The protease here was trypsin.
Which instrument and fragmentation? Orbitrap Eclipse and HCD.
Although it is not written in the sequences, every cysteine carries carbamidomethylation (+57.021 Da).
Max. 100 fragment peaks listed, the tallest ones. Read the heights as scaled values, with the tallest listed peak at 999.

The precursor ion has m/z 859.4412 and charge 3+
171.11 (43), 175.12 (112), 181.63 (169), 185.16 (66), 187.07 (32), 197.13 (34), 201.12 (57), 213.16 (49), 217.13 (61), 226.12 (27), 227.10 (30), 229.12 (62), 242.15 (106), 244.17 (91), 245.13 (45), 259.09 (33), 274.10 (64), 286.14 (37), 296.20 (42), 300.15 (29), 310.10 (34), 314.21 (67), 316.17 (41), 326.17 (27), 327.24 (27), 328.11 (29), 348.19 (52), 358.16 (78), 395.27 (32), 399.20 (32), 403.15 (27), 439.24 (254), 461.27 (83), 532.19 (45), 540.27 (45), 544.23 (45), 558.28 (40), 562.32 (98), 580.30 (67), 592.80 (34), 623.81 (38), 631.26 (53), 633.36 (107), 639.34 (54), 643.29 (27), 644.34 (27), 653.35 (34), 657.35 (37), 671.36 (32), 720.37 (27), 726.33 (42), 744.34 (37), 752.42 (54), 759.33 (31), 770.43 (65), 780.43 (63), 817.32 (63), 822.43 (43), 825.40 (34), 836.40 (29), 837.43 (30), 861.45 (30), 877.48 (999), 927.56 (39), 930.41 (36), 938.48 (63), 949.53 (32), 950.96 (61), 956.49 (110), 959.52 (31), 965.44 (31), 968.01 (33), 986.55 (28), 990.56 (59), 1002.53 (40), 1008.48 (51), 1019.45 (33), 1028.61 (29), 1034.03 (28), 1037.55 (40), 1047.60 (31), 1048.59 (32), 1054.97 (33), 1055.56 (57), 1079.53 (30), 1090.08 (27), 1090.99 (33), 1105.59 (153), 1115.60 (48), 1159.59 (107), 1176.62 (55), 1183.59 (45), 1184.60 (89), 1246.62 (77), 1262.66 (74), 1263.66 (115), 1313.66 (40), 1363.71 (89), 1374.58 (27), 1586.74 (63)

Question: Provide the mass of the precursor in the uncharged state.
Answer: The calculation (m/z − 1.00728) × 3 returns 2575.302 Da.

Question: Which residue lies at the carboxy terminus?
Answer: Lysine (K)

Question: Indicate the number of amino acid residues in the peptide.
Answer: The peptide is 24 residues long.

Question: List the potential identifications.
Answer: LVTVDEIGEVEESADIPFATLNSK
Estimated probability: 0.99

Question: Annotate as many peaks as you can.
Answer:
int IG: 171.11
a_2: 185.16
int GE: 187.07
int VT: 201.12
b_2: 213.16
int PF-CO: 217.13
int EV: 229.12
int PF: 245.13
int EE: 259.09
int SAD: 274.10
int GEV: 286.14
b_3-H2O: 296.20
int EIG: 300.15
b_3: 314.21
int PFA: 316.17
int DIP: 326.17
y_3: 348.19
int DEI: 358.16
b_4-H2O: 395.27
int ESAD: 403.15
y_8²⁺: 439.24
y_4: 461.27
y_5: 562.32
y_12-NH3²⁺: 623.81
y_6: 633.36
b_6-H2O: 639.34
int PFATLN: 644.34
b_6: 657.35
b_7-H2O: 752.42
b_7: 770.43
y_7: 780.43
y_8: 877.48
b_9-H2O: 938.48
b_9: 956.49
y_9: 990.56
b_10-H2O: 1037.55
b_10: 1055.56
y_10: 1105.59
y_11-NH3: 1159.59
y_11: 1176.62
b_11: 1184.60
y_12: 1263.66
b_12: 1313.66
b_15: 1586.74

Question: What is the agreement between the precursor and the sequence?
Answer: The theoretical m/z is 859.4374, which gives an error of +4.4 ppm.

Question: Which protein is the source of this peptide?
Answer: Zinc finger protein 638 isoform X7 (Znf638, A0A9J7H4C5), residues 1662 to 1685 (other genes whose proteins hold it: 1).

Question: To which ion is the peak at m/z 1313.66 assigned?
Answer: Ion: b_12. m/z: 1313.66. Corresponds to the first 12 residues (LVTVDEIGEVEE), charge 1+.

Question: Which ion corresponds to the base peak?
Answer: Identity of m/z 877.48: y_8 - the last 8 residues (PFATLNSK), charge 1+.